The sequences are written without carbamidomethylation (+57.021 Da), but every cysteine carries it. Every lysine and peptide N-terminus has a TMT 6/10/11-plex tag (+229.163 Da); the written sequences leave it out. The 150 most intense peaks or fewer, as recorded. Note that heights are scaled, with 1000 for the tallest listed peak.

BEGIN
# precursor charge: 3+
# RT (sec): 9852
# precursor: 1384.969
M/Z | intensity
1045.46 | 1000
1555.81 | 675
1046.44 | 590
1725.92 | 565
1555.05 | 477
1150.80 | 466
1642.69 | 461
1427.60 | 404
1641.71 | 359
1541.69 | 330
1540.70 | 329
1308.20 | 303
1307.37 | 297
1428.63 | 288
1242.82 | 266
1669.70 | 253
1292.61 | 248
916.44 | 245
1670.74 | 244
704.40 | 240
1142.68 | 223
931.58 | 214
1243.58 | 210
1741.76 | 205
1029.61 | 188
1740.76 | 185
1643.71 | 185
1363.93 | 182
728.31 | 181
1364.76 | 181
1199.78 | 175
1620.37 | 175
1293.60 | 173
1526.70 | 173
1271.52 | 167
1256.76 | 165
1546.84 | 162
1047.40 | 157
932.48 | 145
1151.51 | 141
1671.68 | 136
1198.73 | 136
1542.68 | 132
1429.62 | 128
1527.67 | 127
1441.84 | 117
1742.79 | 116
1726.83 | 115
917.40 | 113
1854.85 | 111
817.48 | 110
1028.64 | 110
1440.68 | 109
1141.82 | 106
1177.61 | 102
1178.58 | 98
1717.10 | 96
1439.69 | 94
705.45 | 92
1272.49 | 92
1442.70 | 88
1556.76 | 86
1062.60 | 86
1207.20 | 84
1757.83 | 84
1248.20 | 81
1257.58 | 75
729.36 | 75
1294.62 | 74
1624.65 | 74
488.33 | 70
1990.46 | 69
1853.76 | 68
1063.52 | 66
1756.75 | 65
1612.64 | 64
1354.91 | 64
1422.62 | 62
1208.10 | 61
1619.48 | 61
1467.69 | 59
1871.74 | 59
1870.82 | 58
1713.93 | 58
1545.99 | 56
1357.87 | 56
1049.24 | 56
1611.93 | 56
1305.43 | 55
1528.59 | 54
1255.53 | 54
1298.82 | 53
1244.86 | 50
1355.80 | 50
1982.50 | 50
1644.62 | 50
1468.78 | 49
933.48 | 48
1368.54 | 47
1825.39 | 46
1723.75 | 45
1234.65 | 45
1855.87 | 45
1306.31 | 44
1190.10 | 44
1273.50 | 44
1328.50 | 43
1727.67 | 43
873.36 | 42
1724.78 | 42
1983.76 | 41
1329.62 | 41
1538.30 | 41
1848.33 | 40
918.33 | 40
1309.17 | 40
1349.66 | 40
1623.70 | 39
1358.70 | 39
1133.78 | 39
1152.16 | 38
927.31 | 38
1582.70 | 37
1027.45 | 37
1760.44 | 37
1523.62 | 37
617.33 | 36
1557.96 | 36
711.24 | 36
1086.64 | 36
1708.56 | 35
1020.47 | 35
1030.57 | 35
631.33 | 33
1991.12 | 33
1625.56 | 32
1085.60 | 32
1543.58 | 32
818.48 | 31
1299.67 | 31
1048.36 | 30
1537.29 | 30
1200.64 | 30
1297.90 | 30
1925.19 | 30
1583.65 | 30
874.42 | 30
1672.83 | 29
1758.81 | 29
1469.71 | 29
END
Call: DNGPDGMEPEGVIESNWNEIVDSFDDMNLSESLLR
Reliability: 99%
Monoisotopic mass: 4151.8779 Da
From protein: Eukaryotic initiation factor 4A-I (EIF4A1, P60842)
Position in protein: 11-45
Protein's organism: Homo sapiens
Neutral mass: 4151.885 Da
Matched peaks:
617.33 y5
704.40 y6
705.45 y6+i
728.31 b5
729.36 b5+i
817.48 y7
818.48 y7+i
916.44 b7
917.40 b7+i
931.58 y8
932.48 y8+i
1027.45 b8-18
1045.46 b8
1046.44 b8+i
1062.60 y9
1063.52 y9+i
1150.80 b19(2+)
1177.61 y10
1207.20 b20(2+)
1242.82 y21(2+)
1256.76 b21(2+)
1271.52 b10
1272.49 b10+i
1292.61 y11
1293.60 y11+i
1307.37 y22(2+)
1328.50 b11
1329.62 b11+i
1363.93 y23(2+)
1427.60 b12
1428.63 b12+i
1439.69 y12
1441.84 y25(2+)
1526.70 y13
1527.67 y13+i
1540.70 b13
1541.69 b13+i
1555.05 y27(2+)
1623.70 y14-18
1641.71 y14
1669.70 b14
1670.74 b14+i
1723.75 y15-17
1724.78 y15-17+i
1740.76 y15
1741.76 y15+i
1756.75 b15
1757.83 b15+i
1870.82 b16
1871.74 b16+i

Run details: organism=Homo sapiens. Sample details: fraction: 17. Digestion was done with trypsin. Tandem mass spectra were obtained on Orbitrap Fusion Lumos by means of CID fragmentation. Fragment m/z values are accurate only to about 0.5.